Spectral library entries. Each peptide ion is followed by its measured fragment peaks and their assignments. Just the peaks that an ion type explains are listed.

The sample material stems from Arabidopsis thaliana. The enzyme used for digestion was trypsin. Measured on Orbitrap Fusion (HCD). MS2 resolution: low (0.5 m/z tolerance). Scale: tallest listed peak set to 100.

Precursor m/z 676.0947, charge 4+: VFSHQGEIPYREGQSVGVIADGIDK
262.18	14 (y2)
357.24	7 (y3-H2O)
366.41	15 (y7^2+)
432.19	24 (y4)
433.22	8 (y4 isotope)
471.28	7 (b4)
547.32	28 (y5)
548.30	9 (y5 isotope)
599.28	13 (b5)
618.32	73 (y6)
619.34	27 (y6 isotope)
657.98	8 (b11^2+ or b18^3+)
731.43	61 (y7)
732.49	26 (y7 isotope)
785.35	38 (b7)
786.35	17 (b7 isotope)
815.22	36 (b14^2+)
830.46	9 (y8)
858.81	100 (b15^2+)
887.51	59 (y9)
888.50	32 (y9 isotope)
898.54	36 (b8)
902.80	26 (y17^2+)
908.12	13 (b16^2+)
927.60	14 (b17-H2O^2+)
936.51	56 (b17^2+)
Reliability: 99%

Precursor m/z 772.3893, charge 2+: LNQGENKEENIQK
211.05	16 (b2-NH3)
228.12	40 (b2)
257.12	38 (y2-H2O)
258.11	57 (y2-NH3)
275.21	37 (y2)
328.12	11 (a3)
356.20	22 (b3)
388.16	13 (y3)
502.21	25 (y4)
578.79	28 (b10^2+)
594.84	9 (y10^2+)
614.33	9 (y5-NH3)
631.32	20 (y5)
632.21	10 (y5 isotope)
658.93	44 (y11^2+)
699.45	13 (b12^2+)
716.04	100 (y12^2+)
760.45	33 (y6)
888.47	14 (y7)
889.42	10 (y7 isotope)
913.51	18 (b8)
1002.55	24 (y8)
1025.42	14 (b9-NH3)
1042.52	32 (b9)
1043.55	15 (b9 isotope)
1131.52	15 (y9)
1132.55	10 (y9 isotope)
1156.53	42 (b10)
1171.54	13 (y10-NH3)
1188.55	58 (y10)
1189.53	40 (y10 isotope)
1252.54	14 (b11-NH3)
1269.60	31 (b11)
1270.57	17 (b11 isotope)
1316.64	9 (y11)
1397.58	9 (b12)
Reliability: 99%

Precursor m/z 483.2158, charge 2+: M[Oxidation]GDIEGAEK
205.03	62 (b2)
258.08	52 (y2-H2O or y5-H2O^2+)
276.04	38 (y2)
320.13	45 (b3)
347.15	19 (y3)
386.27	18 (y4-H2O)
404.18	97 (y4)
515.26	29 (y5-H2O)
533.22	100 (y5)
646.42	84 (y6)
647.37	22 (y6 isotope)
761.37	43 (y7)
762.52	18 (y7 isotope)
800.44	14 (y8-H2O)
818.37	98 (y8)
Reliability: 99%